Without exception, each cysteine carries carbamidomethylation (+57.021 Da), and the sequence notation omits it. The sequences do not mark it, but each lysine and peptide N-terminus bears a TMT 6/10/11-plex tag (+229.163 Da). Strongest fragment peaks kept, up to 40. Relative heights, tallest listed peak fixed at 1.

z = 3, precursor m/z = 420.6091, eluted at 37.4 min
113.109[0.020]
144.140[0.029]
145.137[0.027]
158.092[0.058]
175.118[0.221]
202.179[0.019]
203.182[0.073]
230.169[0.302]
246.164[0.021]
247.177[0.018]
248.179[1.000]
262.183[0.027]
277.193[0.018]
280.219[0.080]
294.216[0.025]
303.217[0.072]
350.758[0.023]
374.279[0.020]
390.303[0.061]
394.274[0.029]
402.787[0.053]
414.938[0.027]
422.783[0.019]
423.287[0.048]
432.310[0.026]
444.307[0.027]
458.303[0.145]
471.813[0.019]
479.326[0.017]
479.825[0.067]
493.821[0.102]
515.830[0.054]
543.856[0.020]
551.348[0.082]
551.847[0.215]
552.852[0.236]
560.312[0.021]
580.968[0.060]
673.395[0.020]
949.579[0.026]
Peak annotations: 175.118 y1 +R, 560.312 y5, 673.395 y6 +I, 294.216 b1^2 +K, 350.758 b2^2 +I, 394.274 b3^2 +S, 458.303 b4^2 +Q, 493.821 b5^2 +A, 158.092 y1-NH3, 414.938 parent-NH3^3, 230.169 whole tag
Rank 1: KISQAVR
Assignment confidence: very strong
Modified residues: only the fixed ones; Molecular formula: C50[13C]8H104N14[15N]2O14; Protein match: Trinucleotide repeat-containing gene 6B protein (Tnrc6b, Q8BKI2)

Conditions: The sample was obtained from Mus musculus. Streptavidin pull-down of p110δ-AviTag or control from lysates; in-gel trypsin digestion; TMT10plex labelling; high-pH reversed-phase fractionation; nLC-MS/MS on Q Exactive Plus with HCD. Experimental condition: material: CD4+ T cell blasts; extract: streptavidin affinity purification; mixed: p110δ-AviTag vs control pull-down, unstimulated vs TCR-stimulated. Proteolytic enzyme: trypsin. MS2 spectra: HCD, acquired on Q Exactive Plus.